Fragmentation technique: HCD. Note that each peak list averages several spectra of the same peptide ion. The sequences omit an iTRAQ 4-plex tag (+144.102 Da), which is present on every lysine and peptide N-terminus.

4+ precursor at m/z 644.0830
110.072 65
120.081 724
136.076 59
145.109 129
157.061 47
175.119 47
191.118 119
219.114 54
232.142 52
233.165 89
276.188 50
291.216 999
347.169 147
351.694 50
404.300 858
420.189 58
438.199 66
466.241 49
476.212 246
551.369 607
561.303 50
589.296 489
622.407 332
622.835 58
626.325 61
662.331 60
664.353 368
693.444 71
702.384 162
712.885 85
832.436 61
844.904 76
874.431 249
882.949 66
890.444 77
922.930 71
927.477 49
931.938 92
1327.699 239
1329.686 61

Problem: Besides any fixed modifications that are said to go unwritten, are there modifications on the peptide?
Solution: Yes. Modification(s): phosphorylation on T11.

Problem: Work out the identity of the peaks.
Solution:
m/z 120.081: imm(F)
m/z 145.109: whole tag
m/z 191.118: int. AF-CO
m/z 219.114: int. AF
m/z 232.142: b1
m/z 276.188: y3²⁺
m/z 291.216: y1
m/z 347.169: b2
m/z 404.300: y2
m/z 476.212: b3
m/z 551.369: y3
m/z 561.303: a4
m/z 589.296: b4
m/z 622.407: y4
m/z 622.835: b10²⁺
m/z 664.353: b11-H3PO4²⁺
m/z 693.444: y5
m/z 702.384: b5
m/z 712.885: b12-H3PO4²⁺
m/z 844.904: b14-H2O²⁺
m/z 874.431: b7
m/z 927.477: b17-H3PO4²⁺
m/z 931.938: b16-H2O²⁺
m/z 1327.699: b11-H3PO4

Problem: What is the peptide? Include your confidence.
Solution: SDELLGDLTRT[Phospho]PPSSSAAFLK
Confidence: 90%
Alternative assignments: SDELLGDLT[Phospho]RTPPSSSAAFLK (5%)
The peaks do not settle the modification site.

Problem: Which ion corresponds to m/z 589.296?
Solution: That's b4 at m/z 589.296, in other words the first 4 residues (SDEL), charge 1+.